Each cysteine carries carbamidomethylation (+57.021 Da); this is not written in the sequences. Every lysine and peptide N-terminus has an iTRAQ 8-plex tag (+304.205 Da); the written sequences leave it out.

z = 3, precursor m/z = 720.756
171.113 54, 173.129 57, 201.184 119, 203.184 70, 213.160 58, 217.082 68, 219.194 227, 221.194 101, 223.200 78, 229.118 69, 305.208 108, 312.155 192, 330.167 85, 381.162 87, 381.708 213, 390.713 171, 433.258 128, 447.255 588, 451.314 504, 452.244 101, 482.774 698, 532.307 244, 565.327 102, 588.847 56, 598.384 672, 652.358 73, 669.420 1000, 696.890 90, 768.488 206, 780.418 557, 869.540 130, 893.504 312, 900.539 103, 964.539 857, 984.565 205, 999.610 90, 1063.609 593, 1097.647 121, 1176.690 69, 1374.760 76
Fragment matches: y1 at 451.314, y2 at 598.384, y3 at 669.420, y4 at 768.488, y5 at 869.540, y6 at 984.565, y7 at 1097.647, b1 at 452.244, b2 at 565.327, b3 at 652.358, b4 at 780.418, b5 at 893.504, b6 at 964.539, b7 at 1063.609, b8 at 1176.690, b6-CH4SO at 900.539, b7-CH4SO at 999.610, b10-H2O at 1374.760, internal AV at 171.113, internal VL at 213.160, internal DT at 217.082, internal LD at 229.118, internal LDT-H2O at 312.155, internal LDT at 330.167
First choice: M[Oxidation]LSQIAVLDTVAFK (confidence 99%)
Modifications: oxidation on M1; Molecular formula: C84[13C]14H166N22[15N]2O27S; Share of listed intensity explained: 67%; Backbone bonds with an ion: 13 of 13; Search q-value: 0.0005; Taxon: Phaeodactylum tricornutum; Residues whose order the peaks leave open: none

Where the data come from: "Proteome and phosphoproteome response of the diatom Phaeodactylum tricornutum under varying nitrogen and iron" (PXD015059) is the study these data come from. Organism(s): Phaeodactylum tricornutum. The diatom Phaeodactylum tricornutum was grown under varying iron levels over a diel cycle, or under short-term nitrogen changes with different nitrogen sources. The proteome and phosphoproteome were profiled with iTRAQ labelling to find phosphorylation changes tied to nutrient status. Experimental condition: material: cells. Protein cleavage by trypsin. The instrument was LTQ Orbitrap Velos.